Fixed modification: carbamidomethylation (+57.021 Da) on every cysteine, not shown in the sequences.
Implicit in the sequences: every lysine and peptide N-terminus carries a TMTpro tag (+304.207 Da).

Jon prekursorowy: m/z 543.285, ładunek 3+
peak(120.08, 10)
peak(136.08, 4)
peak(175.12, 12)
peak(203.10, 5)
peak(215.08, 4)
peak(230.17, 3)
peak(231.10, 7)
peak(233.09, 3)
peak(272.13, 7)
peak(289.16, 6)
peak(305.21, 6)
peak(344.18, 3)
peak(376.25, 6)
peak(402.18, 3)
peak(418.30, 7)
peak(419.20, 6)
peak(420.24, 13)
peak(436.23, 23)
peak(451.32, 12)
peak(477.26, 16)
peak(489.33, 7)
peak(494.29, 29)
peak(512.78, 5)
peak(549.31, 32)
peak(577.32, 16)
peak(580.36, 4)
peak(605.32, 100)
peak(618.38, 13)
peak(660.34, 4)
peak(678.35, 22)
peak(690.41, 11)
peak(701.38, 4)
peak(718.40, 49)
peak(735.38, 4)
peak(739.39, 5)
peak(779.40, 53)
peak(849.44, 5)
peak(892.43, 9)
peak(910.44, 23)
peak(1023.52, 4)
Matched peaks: immonium F 120.08, y1 175.12, int(TE-CO) 203.10, int(MT-H2O) 215.08, int(TE) 231.10, int(MT) 233.09, y2-NH3 272.13, y2 289.16, tag ion 305.21, int(TEL) 344.18, y3-NH3 419.20, b1 420.24, y3 436.23, b2 477.26, y4 549.31, a3 577.32, b3 605.32, y5-H2O 660.34, y5 678.35, a4 690.41, b4-NH3 701.38, b4 718.40, y6 779.40, b5 849.44, y7-H2O 892.43, y7 910.44, y8 1023.52
Peptide: DGQLMTELFNR
Chance of being right: 99%
Mods: only the fixed ones | Calculated mass: 1626.8360 Da | Intensity explained: 82% | Protein: Threonine synthase-like 1 (THNSL1, Q8IYQ7) | Location: 583-593 | Protein's organism: Homo sapiens | Precursor neutral mass: 1626.833 Da | Stretches of unproven order: none

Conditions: Taxonomy: Homo sapiens. Proteins were proteolysed with trypsin. Instrument: Orbitrap Eclipse, HCD.